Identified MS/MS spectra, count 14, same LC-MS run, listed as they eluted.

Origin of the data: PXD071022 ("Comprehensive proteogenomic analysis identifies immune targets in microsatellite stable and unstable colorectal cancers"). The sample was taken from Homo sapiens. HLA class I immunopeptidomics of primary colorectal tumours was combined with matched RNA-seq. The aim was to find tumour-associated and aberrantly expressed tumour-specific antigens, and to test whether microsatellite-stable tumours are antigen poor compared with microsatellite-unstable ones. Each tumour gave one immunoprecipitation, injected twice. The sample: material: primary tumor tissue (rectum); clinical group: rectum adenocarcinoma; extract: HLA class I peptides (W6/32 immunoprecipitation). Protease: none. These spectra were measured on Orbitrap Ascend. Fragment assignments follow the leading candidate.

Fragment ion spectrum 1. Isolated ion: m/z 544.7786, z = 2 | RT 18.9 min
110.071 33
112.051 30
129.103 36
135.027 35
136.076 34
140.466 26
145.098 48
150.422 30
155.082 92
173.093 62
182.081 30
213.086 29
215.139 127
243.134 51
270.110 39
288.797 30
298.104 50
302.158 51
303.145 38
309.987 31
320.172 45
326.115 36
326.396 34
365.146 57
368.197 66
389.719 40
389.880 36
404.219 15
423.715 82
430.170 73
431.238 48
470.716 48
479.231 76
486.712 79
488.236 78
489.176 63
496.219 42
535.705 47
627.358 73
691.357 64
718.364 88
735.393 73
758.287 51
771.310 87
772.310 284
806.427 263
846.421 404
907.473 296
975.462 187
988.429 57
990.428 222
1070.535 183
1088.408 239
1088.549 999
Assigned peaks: y1 +Y 182.081, y6 718.364, y7 +Q 846.421, y7(2+) 423.715, y8 +E 975.462, y8(2+) 488.236, b2 +IE 243.134, b6 735.393, b6(2+) 368.197, b7 +A 806.427, b8 +T 907.473, y8-18(2+) 479.231, a2 215.139, p 1088.549, imm(H) 110.071, imm(Y) 136.076
Candidates:
- IEQARHATY (0.99)

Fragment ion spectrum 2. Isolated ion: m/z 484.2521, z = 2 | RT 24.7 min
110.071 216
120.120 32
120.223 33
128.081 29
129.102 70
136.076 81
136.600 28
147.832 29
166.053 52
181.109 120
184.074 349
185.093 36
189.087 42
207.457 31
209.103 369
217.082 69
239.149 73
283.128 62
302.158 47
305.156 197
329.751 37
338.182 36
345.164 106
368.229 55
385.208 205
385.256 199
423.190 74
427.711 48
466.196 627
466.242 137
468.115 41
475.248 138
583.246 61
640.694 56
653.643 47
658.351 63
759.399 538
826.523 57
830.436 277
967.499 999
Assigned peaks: y3 +PRL 385.256, y6 +GSE 658.351, y7 +T 759.399, y8 +A 830.436, b2 +HA 209.103, b6 583.246, y3-17 368.229, a2 181.109, p-18(2+) 475.248, p 967.499, imm(H) 110.071
Candidates:
- HATGSEPRL (0.99)

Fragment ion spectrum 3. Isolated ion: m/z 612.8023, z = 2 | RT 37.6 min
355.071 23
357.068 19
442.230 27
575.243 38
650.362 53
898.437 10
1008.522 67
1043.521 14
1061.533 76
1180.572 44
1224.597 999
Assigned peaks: y5 650.362, y8 +RSD 1008.522, b5 575.243, b9 1043.521, b8-17 898.437, p 1224.597
Candidates:
- TDRSDARLQY (0.90)

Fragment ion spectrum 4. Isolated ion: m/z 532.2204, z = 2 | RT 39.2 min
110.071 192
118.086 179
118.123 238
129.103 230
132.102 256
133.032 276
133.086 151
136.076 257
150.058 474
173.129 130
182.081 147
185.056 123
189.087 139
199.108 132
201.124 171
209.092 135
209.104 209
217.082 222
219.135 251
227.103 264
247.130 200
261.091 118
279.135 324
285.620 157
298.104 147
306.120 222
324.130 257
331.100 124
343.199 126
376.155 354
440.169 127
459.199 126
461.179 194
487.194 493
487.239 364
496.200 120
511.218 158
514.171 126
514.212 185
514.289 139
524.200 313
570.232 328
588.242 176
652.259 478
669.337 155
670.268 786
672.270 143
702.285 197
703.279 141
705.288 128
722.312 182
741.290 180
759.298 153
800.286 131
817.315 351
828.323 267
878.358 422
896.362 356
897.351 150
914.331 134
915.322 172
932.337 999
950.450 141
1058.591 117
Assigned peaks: y1 +L 132.102, y2 +D 247.130, b2 +HA 209.104, b3 +D 324.130, b4 +Y 487.194, b5 +T 588.242, b6 +N 702.285, b7 +D 817.315, b8 +D 932.337, b3-18 306.120, b5-18 570.232, b5-18(2+) 285.620, b7-17 800.286, b8-18 914.331, a4 459.199, imm(H) 110.071, imm(Y) 136.076
Candidates:
- HADYTNDDL (0.99)

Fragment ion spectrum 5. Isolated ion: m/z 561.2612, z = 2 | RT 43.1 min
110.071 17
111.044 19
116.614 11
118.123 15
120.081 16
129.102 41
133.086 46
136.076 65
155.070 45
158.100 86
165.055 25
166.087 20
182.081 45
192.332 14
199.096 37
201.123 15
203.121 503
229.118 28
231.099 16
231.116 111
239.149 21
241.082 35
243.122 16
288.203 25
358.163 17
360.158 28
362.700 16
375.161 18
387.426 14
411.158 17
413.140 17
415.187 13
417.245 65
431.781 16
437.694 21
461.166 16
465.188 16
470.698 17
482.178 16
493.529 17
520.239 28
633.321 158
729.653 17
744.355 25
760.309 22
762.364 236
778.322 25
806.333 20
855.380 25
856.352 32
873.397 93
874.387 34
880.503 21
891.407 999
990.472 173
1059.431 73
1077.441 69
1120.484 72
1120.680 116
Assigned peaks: y2 +RL 288.203, y3 +E 417.245, y5 +SE 633.321, y6 +E 762.364, y7 +E 891.407, y8 +V 990.472, b2 +MV 231.116, b3 +E 360.158, y6-18 744.355, y7-18 873.397, y7-17 874.387, y7-17(2+) 437.694, a2 203.121, internal-VE-28 201.123, internal-VE 229.118, internal-VEE 358.163
Candidates:
- MVEESEERL (0.99)

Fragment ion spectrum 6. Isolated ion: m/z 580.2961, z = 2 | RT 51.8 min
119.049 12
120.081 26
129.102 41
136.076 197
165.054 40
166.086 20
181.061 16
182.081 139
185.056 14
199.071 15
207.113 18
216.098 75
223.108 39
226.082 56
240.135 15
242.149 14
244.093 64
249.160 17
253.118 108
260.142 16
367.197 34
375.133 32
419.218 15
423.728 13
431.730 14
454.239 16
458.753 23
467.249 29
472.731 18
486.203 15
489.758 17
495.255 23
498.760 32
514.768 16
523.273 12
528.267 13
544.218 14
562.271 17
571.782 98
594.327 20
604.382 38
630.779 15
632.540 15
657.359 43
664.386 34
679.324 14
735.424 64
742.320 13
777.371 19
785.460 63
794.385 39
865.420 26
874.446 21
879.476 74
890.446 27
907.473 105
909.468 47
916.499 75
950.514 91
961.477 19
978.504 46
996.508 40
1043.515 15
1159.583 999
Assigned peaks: y1 +Y 182.081, y2 +A 253.118, y5 +KYI 657.359, y6 +K 785.460, y7 +M 916.499, y7(2+) 458.753, y8(2+) +E 523.273, b2 +NE 244.093, b3 +M 375.133, b6 +KKY 794.385, b7 +I 907.473, b7(2+) 454.239, b8 +A 978.504, b8(2+) 489.758, b2-18 226.082, b4-17 486.203, b7-17 890.446, b8-17 961.477, a2 216.098, a7 879.476, a8 950.514, p-17(2+) 571.782, p 1159.583, imm(Y) 136.076
Candidates:
- NEMKKYIAY (0.99)

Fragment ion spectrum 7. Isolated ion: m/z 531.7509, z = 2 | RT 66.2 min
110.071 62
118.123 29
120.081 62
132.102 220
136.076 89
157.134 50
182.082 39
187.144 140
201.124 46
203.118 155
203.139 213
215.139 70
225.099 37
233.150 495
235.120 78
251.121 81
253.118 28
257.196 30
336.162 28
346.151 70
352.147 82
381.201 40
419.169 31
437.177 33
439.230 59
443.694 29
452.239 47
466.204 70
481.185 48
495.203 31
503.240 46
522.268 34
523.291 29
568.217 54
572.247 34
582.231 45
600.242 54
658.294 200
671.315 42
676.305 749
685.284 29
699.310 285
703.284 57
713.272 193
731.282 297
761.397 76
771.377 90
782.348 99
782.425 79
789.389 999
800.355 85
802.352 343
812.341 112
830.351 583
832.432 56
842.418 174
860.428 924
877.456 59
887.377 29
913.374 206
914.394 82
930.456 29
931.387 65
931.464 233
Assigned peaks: y1 +I 132.102, y2 +T 233.150, b4 481.185, b5 +S 568.217, b6 +Y 731.282, b7 +V 830.351, b8(2+) +T 466.204, y2-18 215.139, b6-18 713.272, b7-18 812.341, a6 703.284, a7 802.352, internal-PDHS 437.177, internal-PDHSY 600.242, internal-PDHSYV 699.310, imm(H) 110.071, imm(Y) 136.076
Candidates:
- MPDHSYVTI (0.99)

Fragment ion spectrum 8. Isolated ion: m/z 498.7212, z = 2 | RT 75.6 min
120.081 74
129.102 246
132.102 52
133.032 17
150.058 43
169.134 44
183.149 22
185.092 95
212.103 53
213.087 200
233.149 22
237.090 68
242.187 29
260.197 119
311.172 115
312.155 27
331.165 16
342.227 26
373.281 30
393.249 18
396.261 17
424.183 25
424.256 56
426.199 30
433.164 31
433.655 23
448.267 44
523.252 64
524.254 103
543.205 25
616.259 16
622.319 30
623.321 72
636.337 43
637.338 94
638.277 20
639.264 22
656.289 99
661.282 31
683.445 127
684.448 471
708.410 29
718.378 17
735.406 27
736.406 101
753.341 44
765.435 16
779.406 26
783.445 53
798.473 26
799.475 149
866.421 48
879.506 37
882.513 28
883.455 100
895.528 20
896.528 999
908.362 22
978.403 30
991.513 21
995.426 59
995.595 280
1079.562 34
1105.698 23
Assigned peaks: y1 +M 150.058, y2 +S 237.090, b6 661.282, imm(F) 120.081
Candidates:
- TPEGEFVSM (0.90)
Another precursor seems to contribute: VPDPNVIKL (2+, m/z 497.80): y1 132.102, y2 260.197, b3 312.155, y3 373.281, b5 523.252, b6 622.319, y6 683.445, b7 735.406, y7 798.473, y8 895.528

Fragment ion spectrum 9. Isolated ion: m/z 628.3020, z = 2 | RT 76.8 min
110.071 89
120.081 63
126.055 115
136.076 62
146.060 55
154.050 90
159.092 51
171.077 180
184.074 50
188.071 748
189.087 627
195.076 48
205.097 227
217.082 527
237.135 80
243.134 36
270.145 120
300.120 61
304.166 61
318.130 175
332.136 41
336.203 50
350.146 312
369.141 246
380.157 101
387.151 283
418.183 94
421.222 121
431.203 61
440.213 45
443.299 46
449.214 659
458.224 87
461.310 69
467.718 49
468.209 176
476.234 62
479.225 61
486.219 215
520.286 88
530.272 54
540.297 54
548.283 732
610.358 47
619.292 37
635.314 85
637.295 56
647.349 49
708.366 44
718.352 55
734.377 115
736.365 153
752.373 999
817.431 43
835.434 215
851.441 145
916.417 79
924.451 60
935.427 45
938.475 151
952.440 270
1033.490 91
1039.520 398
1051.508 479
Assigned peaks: y1 +W 205.097, y2 +V 304.166, y4 +HV 540.297, y6 +PD 752.373, y7 +V 851.441, y8 +S 938.475, y9 +T 1039.520, b2 +SE 217.082, b3 +T 318.130, b9 952.440, b10 +V 1051.508, b3-18 300.120, b4-18 387.151, b5-18 486.219, b8-18(2+) 418.183, b9-18(2+) 467.718, b10-18 1033.490, a2 189.087, p-18(2+) 619.292, internal-HV 237.135, internal-HVV 336.203, internal-PDH 350.146, internal-VPDH 449.214, internal-PDHVV 548.283, imm(H) 110.071, imm(W) 159.092
Candidates:
- SETSVPDHVVW (0.99)

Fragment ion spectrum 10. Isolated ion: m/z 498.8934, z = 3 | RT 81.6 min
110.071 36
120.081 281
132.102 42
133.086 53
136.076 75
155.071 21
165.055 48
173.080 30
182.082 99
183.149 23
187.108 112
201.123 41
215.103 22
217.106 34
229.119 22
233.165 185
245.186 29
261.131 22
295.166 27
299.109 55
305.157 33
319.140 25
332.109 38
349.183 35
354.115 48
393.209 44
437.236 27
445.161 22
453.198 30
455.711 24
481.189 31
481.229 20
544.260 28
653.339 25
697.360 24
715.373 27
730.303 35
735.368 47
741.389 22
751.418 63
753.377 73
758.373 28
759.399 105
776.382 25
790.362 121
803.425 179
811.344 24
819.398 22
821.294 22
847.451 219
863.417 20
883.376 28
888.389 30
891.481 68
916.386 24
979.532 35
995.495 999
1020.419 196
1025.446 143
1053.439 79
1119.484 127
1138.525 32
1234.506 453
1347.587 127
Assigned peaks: y1 +Y 182.082, y2 +H 319.140, y5 +ERW 790.362, y6(2+) +D 453.198, y7 +D 1020.419, y8 +V 1119.484, y9 +D 1234.506, y10 +I 1347.587, a2 233.165, imm(H) 110.071, imm(F) 120.081, imm(Y) 136.076
Candidates:
- FIDVDDERWHY (0.99)

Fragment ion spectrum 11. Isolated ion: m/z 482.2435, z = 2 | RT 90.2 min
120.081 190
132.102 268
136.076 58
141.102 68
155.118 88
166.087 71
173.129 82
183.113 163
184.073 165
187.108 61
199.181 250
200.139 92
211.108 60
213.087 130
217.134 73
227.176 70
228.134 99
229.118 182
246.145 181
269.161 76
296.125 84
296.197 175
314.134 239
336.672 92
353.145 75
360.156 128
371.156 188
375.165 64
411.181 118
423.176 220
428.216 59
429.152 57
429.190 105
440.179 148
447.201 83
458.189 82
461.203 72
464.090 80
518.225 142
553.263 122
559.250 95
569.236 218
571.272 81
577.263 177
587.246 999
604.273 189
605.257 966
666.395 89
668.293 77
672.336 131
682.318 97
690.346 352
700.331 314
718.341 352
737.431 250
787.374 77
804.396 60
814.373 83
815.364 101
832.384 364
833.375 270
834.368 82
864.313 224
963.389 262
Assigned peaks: y1 +L 132.102, y2 +N 246.145, b3 +FPD 360.156, b4 +T 461.203, b5 +G 518.225, b6 +S 605.257, b7 +L 718.341, b8 +N 832.384, y2-18 228.134, y2-17 229.118, b6-18 587.246, b7-18 700.331, b8-18 814.373, b8-17 815.364, a2 217.134, a6 577.263, a7 690.346, internal-PD 213.087, internal-PDT-18 296.125, internal-PDT 314.134, internal-PDTG 371.156, internal-PDTGS 458.189, internal-PDTGSL 571.272, imm(F) 120.081
Candidates:
- FPDTGSLNL (0.90)
- PFDTGSLNL (0.05)

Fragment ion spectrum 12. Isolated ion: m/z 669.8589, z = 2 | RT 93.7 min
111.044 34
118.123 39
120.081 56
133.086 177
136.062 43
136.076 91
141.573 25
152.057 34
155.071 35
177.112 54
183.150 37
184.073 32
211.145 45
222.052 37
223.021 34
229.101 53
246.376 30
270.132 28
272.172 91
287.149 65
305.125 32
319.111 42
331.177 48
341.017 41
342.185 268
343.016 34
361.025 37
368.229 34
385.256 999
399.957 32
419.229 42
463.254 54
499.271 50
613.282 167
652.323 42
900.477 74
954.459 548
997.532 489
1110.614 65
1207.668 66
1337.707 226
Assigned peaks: y3 +PRL 385.256, y8 900.477, y9 +P 997.532, y9(2+) 499.271, y10 +L 1110.614, y11 +P 1207.668, b2 +MP 229.101, b3 +L 342.185, b9 954.459, y3-17 368.229, internal-PL-28 183.150, internal-PL 211.145, internal-PTELGD 613.282
Candidates:
- MPLPTELGDPRL (0.90)

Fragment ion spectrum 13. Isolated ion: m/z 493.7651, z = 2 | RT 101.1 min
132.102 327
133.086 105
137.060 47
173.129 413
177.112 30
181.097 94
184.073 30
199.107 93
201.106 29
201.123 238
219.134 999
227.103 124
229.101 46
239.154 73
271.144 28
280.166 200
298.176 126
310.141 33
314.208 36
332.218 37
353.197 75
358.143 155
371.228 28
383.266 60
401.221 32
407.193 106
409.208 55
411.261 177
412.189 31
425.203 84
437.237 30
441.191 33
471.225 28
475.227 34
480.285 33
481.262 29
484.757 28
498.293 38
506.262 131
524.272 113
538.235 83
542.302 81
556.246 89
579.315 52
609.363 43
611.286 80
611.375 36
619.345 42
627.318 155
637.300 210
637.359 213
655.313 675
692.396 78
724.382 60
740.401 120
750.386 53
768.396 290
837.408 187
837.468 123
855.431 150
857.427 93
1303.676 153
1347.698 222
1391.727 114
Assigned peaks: y1 +L 132.102, y2 +S 219.134, y3 +L 332.218, b2 +MP 229.101, b3 +E 358.143, b5 +PT 556.246, b6 +V 655.313, b7 +L 768.396, b8 +S 855.431, y2-18 201.123, y3-18 314.208, y6-18 611.375, y8-18 837.468, b5-18 538.235, b6-18 637.300, b7-18 750.386, a2 201.106, a6 627.318, a7 740.401, p-18(2+) 484.757, internal-PT-18 181.097, internal-PT 199.107, internal-PE 227.103, internal-PTV-18 280.166, internal-PTV 298.176, internal-PTVL 411.261, internal-PEPT 425.203, internal-PTVLS 498.293, internal-PEPTV 524.272, internal-PEPTVL 637.359
Candidates:
- MPEPTVLSL (0.99)

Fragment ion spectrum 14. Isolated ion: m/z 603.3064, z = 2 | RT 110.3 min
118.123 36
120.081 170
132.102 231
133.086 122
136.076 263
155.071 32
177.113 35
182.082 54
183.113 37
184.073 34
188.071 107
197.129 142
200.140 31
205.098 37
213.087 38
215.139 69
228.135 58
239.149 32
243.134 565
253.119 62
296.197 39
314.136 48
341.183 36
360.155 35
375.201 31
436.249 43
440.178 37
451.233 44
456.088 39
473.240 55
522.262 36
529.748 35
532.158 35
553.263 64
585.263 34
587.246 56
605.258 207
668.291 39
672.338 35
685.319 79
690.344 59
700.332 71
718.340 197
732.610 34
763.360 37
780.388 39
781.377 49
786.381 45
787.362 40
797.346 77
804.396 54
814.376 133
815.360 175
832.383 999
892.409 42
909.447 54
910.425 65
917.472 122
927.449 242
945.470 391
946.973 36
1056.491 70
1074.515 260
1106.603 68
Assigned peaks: y1 +L 132.102, b3 +FPD 360.155, b6 +TGS 605.258, b7 +L 718.340, b8 +N 832.383, b9 +L 945.470, b10 +E 1074.515, y2-18 243.134, b6-18 587.246, b7-18 700.332, b8-18 814.376, b8-17 815.360, b9-18 927.449, b10-18 1056.491, a7 690.344, a9 917.472, internal-LN-28 200.140, internal-PD 213.087, internal-LN 228.135, internal-PDT 314.136, imm(F) 120.081
Candidates:
- FPDTGSLNLEL (0.95)